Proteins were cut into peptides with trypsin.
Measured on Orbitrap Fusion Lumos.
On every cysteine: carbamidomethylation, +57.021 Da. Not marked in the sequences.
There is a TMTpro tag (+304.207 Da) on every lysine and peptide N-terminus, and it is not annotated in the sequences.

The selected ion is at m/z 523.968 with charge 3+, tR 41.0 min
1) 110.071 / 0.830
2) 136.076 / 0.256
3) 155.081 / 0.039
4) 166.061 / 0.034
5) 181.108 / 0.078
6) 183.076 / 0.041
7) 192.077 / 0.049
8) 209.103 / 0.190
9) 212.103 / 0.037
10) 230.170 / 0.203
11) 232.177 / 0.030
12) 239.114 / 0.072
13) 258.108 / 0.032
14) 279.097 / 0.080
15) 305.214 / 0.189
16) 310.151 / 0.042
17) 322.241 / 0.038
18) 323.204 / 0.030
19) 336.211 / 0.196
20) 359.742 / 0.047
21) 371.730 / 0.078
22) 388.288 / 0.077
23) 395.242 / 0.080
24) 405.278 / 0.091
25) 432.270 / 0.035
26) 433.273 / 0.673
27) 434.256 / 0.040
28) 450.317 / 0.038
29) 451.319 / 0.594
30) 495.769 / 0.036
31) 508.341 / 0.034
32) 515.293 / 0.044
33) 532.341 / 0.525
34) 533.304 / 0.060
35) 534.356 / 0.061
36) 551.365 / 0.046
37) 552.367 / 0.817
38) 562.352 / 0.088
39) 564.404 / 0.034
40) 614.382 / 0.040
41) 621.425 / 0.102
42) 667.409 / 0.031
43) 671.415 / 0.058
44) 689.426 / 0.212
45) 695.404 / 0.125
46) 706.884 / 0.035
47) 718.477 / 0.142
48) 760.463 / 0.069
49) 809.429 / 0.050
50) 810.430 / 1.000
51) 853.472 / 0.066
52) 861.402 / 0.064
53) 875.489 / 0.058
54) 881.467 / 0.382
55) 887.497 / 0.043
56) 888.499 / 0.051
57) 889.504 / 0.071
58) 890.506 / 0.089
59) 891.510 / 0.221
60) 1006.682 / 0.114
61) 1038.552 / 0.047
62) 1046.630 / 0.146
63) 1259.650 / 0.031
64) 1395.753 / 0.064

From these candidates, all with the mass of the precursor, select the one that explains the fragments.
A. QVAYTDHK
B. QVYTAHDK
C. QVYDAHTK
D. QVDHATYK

The peptide is QVYDAHTK (C). Series b and y, matched ions: 4 for A, 6 for B, 11 for C and 5 for D.

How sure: confident, 99%
Annotated peaks:
* 110.071 = imm. H
* 136.076 = imm. Y
* 181.108 = int. AH-CO
* 209.103 = int. AH
* 239.114 = int. HT
* 279.097 = int. YD
* 305.214 = whole tag
* 310.151 = int. AHT
* 336.211 = y3-H2O^2
* 371.730 = y4-H2O^2
* 405.278 = a1
* 433.273 = b1
* 451.319 = y1
* 532.341 = b2
* 534.356 = y2-H2O
* 552.367 = y2
* 667.409 = a3
* 671.415 = y3-H2O
* 689.426 = y3
* 695.404 = b3
* 760.463 = y4
* 810.430 = b4
* 853.472 = a5
* 875.489 = y5
* 881.467 = b5
* 1038.552 = y6